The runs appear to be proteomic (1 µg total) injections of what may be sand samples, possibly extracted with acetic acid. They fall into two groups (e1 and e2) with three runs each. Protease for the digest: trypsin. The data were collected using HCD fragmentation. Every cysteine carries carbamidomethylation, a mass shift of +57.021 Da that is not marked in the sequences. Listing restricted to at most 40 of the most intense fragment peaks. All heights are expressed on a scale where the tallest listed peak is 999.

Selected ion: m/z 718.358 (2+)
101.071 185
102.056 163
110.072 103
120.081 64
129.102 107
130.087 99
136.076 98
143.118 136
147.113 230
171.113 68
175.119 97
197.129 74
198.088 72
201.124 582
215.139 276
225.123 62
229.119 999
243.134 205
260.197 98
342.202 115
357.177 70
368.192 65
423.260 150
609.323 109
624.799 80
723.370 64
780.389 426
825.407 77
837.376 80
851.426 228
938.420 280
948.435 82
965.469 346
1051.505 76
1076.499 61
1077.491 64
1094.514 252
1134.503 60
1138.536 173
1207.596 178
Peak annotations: 147.113 (y1); 260.197 (y2); 423.260 (y3); 609.323 (y5); 723.370 (y6); 780.389 (y7); 851.426 (y8); 965.469 (y9); 1094.514 (y10); 1207.596 (y11); 229.119 (b2); 342.202 (b3); 129.102 (y1-H2O); 130.087 (y1-NH3); 948.435 (y9-NH3); 1076.499 (y10-H2O); 1077.491 (y10-NH3); 201.124 (a2); 215.139 (int. EL-CO); 225.123 (int. EL-H2O); 243.134 (int. EL); 357.177 (int. LEN); 102.056 (Imm-E); 136.076 (Imm-Y)
Peptide: VELENAGNGEYLK
Probability: 0.99
Molecular formula: C62H98N16O23